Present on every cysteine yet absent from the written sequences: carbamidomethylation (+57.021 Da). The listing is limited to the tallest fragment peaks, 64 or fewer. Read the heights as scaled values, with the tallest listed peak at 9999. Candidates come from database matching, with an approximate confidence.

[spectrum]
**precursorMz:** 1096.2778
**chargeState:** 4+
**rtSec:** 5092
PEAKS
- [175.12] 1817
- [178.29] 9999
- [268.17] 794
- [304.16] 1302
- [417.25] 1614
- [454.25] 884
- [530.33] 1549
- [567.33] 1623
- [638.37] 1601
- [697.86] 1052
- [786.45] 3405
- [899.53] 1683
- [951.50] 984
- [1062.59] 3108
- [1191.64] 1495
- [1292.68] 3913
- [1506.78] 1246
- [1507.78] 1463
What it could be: {"APVWLAAQNSLNQLSEQCGEEFTSSQDVTEYLQQLLER": "90%"}
Mods: only the fixed ones | Theoretical neutral mass: 4381.0809 Da | Mass error: +0.3 ppm | Cleavages seen: 14 of 37 | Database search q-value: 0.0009 | From protein: Chromosome partition protein MukB (mukB, Q8XDG0) | Residues: 601-638 | Organism: Escherichia coli
Annotation:
175.12,y1+
268.17,b3+
304.16,y2+
417.25,y3+
454.25,b4+
530.33,y4+
567.33,b5+
638.37,b6+
786.45,y6+
899.53,y7+
951.50,b9+
1062.59,y8+
1191.64,y9+
1292.68,y10+

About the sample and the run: Sample species: Escherichia coli. Experimental condition: run type: fraction series; strain: K12; material: affinity pull-down eluate from cell lysate; genotype: SPA-tagged yacL; treatment: anti-FLAG pull-down, bait YacL; extract: sulfo-SDA crosslinked tryptic peptides, peptide size exclusion fraction; fraction: SEC fraction 05. Proteolysis was carried out with trypsin. MS/MS acquired on Orbitrap Fusion Lumos.